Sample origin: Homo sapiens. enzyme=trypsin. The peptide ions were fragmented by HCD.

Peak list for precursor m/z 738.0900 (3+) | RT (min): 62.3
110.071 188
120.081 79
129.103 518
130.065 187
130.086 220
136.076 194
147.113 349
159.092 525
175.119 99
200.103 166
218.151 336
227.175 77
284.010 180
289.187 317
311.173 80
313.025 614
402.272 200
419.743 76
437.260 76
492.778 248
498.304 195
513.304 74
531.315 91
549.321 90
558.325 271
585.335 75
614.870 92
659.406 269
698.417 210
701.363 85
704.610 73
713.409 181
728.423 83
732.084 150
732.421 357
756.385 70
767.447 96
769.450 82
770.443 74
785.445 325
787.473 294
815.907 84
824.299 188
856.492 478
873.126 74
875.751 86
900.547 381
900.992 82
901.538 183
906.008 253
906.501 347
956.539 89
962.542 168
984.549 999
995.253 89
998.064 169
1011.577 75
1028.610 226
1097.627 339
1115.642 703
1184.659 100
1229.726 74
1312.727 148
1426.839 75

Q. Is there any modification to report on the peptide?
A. Yep: deamidation on Q16.

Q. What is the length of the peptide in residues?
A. Its length is 20 residues.

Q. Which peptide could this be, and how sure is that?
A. IRIDSLSAQLSQLQKQ[+0.9840]LAAK
Confidence: 90%

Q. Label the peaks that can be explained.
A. 147.113 y1; 218.151 y2; 289.187 y3; 402.272 y4; 531.315 y5; 659.406 y6; 787.473 y7; 900.547 y8; 1028.610 y9; 1115.642 y10; 558.325 y10++; 614.870 y11++; 498.304 b4; 585.335 b5; 698.417 b6; 785.445 b7; 856.492 b8; 984.549 b9; 492.778 b9++; 1097.627 b10; 549.321 b10++; 1184.659 b11; 1312.727 b12; 713.409 b13++; 906.008 b16++; 962.542 b17++; 998.064 b18++; 129.103 y1-H2O; 130.086 y1-NH3; 770.443 y7-NH3; 1011.577 y9-NH3; 906.501 y17-H2O++; 767.447 b7-H2O; 419.743 b8-H2O++; 732.084 p-H2O+++; 732.421 p-NH3+++; 200.103 internal-AQ

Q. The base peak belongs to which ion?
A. m/z 984.549 is b9: the first 9 residues (IRIDSLSAQ), charge 1+.

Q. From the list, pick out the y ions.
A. y1, y2, y3, y4, y5, y6, y7, y8, y9, y10 and y11.